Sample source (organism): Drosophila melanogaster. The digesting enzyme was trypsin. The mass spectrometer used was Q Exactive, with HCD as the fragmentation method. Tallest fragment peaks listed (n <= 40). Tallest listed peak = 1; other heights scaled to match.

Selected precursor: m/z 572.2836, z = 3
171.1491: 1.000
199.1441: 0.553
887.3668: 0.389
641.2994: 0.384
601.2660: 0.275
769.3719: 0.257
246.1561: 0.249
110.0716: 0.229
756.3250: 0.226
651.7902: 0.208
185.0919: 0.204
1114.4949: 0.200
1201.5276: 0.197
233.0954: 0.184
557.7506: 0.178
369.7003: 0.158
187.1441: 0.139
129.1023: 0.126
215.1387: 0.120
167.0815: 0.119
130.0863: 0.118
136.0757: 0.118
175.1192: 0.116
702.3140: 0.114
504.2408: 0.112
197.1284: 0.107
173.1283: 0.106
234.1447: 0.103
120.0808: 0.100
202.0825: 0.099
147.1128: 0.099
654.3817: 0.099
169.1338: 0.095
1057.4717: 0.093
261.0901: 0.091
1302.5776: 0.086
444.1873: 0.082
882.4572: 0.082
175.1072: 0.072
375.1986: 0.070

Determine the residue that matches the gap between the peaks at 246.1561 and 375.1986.
Gap: 129.0425 | Match: glutamate (E) | Residue mass: 129.0426

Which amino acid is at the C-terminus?
Residue: arginine (R).

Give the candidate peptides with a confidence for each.
VVLTTSGGIMDHEEAR (99%)

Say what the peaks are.
175.1192 = y1; 246.1561 = y2; 375.1986 = y3; 504.2408 = y4; 641.2994 = y5; 756.3250 = y6; 887.3668 = y7; 444.1873 = y7 2+; 1057.4717 = y9; 1114.4949 = y10; 557.7506 = y10 2+; 1201.5276 = y11; 601.2660 = y11 2+; 1302.5776 = y12; 651.7902 = y12 2+; 702.3140 = y13 2+; 199.1441 = b2; 171.1491 = a2; 187.1441 = LT-CO internal; 197.1284 = LT-H2O internal; 202.0825 = SGG internal; 215.1387 = LT internal; 110.0716 = immonium H

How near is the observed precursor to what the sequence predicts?
-3.9 ppm, based on a calculated m/z of 572.2858.

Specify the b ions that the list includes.
b2.